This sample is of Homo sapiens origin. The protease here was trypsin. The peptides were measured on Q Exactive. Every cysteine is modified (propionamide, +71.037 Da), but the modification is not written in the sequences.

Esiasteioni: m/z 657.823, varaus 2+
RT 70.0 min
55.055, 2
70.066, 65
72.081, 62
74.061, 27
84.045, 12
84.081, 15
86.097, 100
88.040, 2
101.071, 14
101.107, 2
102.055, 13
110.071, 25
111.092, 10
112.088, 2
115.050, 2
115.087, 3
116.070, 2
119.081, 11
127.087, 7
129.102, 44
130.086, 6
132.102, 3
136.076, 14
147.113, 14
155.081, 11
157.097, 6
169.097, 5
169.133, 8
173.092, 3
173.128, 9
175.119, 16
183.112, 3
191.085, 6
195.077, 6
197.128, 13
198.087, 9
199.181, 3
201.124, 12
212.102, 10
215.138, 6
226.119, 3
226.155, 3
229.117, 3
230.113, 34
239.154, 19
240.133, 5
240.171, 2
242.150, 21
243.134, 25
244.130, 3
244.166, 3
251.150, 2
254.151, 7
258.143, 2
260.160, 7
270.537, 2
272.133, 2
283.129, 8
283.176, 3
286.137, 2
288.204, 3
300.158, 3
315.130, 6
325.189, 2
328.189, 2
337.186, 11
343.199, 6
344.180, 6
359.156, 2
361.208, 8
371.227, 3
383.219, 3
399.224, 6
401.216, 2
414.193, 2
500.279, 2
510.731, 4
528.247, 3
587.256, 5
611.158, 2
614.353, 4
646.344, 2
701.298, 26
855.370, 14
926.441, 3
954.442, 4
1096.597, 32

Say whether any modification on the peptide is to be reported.
No, nothing to report.

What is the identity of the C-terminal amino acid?
Leucine or isoleucine, L/I.

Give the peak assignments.
y1 +L = 132.102; y2 +Q = 260.160; y3 +T = 361.208; y6 +PGV = 614.353; b2 +RD = 272.133; b4 +WE = 587.256; b5 +N = 701.298; b7 +PG = 855.370; b8 +V = 954.442; b9^2 +T = 528.247; y2-18 = 242.150; y2-17 = 243.134; y3-18 = 343.199; y3-17 = 344.180; a8 = 926.441; int GVT-18 = 240.133; int PGV = 254.151; int GVT = 258.143; P immonium = 70.066; V immonium = 72.081; T immonium = 74.061; E-18 immonium = 84.045; L/I immonium = 86.097; D immonium = 88.040; Q immonium = 101.071; E immonium = 102.055; R-17 immonium = 112.088

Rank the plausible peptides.
RDWENPGVTQL
Confidence: almost certain
Alternatives: none

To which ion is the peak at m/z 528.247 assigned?
m/z 528.247: b9^2, the first 9 residues (RDWENPGVT), charge 2+.

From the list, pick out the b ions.
b2, b4, b5, b7, b8 and b9.